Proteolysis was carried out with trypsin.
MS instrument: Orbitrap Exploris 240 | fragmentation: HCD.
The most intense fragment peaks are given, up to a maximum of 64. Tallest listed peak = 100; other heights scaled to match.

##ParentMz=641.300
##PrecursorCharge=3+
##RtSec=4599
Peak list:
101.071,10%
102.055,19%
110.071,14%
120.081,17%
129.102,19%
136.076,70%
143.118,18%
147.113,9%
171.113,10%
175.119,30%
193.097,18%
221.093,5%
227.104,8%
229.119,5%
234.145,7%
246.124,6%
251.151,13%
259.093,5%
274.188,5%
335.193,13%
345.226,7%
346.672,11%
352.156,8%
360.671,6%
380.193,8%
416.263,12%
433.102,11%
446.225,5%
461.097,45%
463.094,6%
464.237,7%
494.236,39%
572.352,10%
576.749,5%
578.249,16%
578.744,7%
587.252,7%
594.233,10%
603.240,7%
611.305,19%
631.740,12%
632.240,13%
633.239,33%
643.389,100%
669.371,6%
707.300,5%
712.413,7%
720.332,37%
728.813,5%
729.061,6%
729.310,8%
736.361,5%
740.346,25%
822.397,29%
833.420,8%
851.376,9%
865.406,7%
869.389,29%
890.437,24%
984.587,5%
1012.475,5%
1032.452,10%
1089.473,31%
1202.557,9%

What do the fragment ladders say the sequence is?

Precursor: m/z 641.300; charge: 3+; neutral mass: 1920.878 Da.

The y ions, taken from the C-terminus, build up from water plus a proton (19.018):
y1 147.113: +128.095 = K
y2 234.145: +87.032 = S
y3 335.193: +101.048 = T
y4 464.237: +129.044 = E
y5 611.305: +147.068 = F
y6 740.346: +129.041 = E
y7 869.389: +129.043 = E
y8 1032.452: +163.063 = Y
y9 1089.473: +57.021 = G
y10 1202.557: +113.084 = L/I
Mass difference, last y ion to MH+: 719.33 = a stretch of undetermined residues

The b-ion series, read from the N-terminus, with a start of 1.007 (one proton):
b2 251.151: +250.144 = a gap (could be H + L/I, in either order)
b3 380.193: +129.042 = E
b4 494.236: +114.043 = N
b6 720.332: +226.096 = a gap (could be E + P, in either order)
b7 833.420: +113.088 = L/I
b8 890.437: +57.017 = G

Sequence with mass gaps: {250.144}EN{226.096}LGYEEFETSK. Any L could be I.

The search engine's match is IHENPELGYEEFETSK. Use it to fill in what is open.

The gap of 250.144 is IH, calculated 250.143.
The gap of 226.096 is PE, calculated 226.095.
The whole peptide comes to 1920.874 Da, against 1920.878 measured.

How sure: 0.99
Annotation: immonium E 102.055, immonium H 110.071, immonium F 120.081, y1-H2O 129.102, immonium Y 136.076, internal LG-CO 143.118, y1 147.113, internal LG 171.113, internal GY-CO 193.097, internal GY 221.093, internal PE 227.104, y2 234.145, b2 251.151, internal EE 259.093, y3 335.193, b6-NH3++ 352.156, b6++ 360.671, b3 380.193, y4-H2O 446.225, y4 464.237, b4 494.236, y5 611.305, b6 720.332, y6 740.346, b7 833.420, y7-H2O 851.376, y7 869.389, b8 890.437, y8 1032.452, y9 1089.473, y10 1202.557